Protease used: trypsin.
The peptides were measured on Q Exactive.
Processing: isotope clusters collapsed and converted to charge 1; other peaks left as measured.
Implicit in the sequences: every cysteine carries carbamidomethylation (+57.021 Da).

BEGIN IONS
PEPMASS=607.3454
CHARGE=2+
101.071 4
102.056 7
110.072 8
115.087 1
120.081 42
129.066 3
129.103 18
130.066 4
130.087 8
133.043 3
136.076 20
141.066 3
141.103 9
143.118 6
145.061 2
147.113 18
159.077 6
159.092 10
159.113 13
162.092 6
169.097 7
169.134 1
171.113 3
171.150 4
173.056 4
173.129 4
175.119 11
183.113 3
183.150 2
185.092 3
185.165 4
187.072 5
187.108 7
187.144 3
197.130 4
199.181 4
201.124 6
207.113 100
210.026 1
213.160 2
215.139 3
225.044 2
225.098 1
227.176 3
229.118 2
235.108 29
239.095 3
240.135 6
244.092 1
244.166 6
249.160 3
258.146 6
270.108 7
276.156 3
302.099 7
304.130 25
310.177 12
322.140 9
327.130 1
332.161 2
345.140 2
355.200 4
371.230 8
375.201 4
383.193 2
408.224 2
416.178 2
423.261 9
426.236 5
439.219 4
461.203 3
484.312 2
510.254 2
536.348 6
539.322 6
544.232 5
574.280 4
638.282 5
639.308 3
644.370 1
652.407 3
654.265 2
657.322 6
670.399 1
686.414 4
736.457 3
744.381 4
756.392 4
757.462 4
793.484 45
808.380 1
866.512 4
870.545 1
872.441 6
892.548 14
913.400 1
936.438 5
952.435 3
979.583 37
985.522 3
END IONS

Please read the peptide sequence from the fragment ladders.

Since the precursor at m/z 607.3454 has charge 2+, its neutral mass is 1212.676 Da.

The y ladder begins at 19.018 (water plus a proton) and is read from the C-terminus:
y1 147.113: +128.095 = K
y2 310.177: +163.064 = Y
y3 423.261: +113.084 = L/I
y4 536.348: +113.087 = L/I
y6 736.457: +200.109 = a mass that would fit L/I + S, or T + V
y7 793.484: +57.027 = G
y8 892.548: +99.064 = V
y9 979.583: +87.035 = S
Gap between the last y ion and the whole peptide (MH+): 234.10 = a mass that would fit A + Y, or F + S, or H + P

b-ion series, N-terminus onward, starting at 1.007 (a proton):
b2 235.108: +234.101 = a mass that would fit A + Y, or F + S, or H + P
b3 322.140: +87.032 = S

From these steps alone: [gap 234.101]SVG[gap 200.109]LLYK. L stands for leucine or isoleucine, which have the same mass.

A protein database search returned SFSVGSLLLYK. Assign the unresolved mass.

SF weighs 234.100, for the gap of 234.101.
SL weighs 200.116, for the gap of 200.109.
The peptide's calculated mass is 1212.675 Da.

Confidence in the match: almost certain
Peaks accounted for: 207.113 a2+, 793.484 y7+, 120.081 imm(F), 979.583 y9+, 235.108 b2+, 304.130 b3-H2O+, 136.076 imm(Y), 129.103 y1-H2O+, 147.113 y1+, 892.548 y8+, 159.113 internal SV-CO, 310.177 y2+, 423.261 y3+, 322.140 b3+, 130.087 y1-NH3+, 371.230 internal GSLL, 187.108 internal SV, 169.097 internal SV-H2O, 258.146 internal GSL, 201.124 internal SL, 240.135 internal GSL-H2O, 536.348 y4+, 199.181 internal LL-CO, 173.129 internal SL-CO, 183.113 internal SL-H2O, 227.176 internal LL, 736.457 y6+, 145.061 internal GS